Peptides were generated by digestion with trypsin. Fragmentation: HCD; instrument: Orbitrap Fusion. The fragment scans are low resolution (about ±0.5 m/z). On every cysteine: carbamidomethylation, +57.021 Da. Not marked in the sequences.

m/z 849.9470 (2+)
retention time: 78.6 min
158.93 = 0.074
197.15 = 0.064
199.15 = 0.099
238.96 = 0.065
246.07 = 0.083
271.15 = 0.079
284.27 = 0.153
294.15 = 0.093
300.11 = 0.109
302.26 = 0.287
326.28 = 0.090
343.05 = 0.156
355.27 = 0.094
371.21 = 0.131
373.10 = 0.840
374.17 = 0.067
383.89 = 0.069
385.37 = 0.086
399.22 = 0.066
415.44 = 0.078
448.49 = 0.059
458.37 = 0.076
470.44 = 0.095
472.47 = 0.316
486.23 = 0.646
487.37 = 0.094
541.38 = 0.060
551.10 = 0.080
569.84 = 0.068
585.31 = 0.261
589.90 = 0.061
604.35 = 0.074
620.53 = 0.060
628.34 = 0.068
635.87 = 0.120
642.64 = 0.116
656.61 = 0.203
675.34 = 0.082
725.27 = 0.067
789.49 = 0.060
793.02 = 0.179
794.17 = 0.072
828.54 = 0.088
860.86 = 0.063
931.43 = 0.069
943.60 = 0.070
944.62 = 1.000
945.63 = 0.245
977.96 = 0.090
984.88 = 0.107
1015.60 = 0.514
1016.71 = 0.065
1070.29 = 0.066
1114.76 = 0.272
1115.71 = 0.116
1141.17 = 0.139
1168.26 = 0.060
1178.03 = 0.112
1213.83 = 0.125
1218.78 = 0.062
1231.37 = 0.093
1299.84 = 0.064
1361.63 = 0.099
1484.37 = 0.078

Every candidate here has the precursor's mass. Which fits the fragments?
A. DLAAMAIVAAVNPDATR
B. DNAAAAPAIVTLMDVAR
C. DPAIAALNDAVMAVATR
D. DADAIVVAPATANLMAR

D
Tally of matched b and y ions: 2 for A, 1 for B, 2 for C and 12 for D.

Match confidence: 0.99
Ion assignments: 246.07 y2, 284.27 b3-H2O, 302.26 b3, 355.27 b4-H2O, 373.10 b4, 374.17 b4 13C, 415.44 y8-H2O++, 458.37 a5, 472.47 y4-H2O, 486.23 b5, 487.37 b5 13C, 585.31 b6, 604.35 y5, 656.61 a7, 675.34 y6, 944.62 y9, 945.63 y9 13C, 1015.60 y10, 1016.71 y10 13C, 1114.76 y11, 1115.71 y11 13C, 1213.83 y12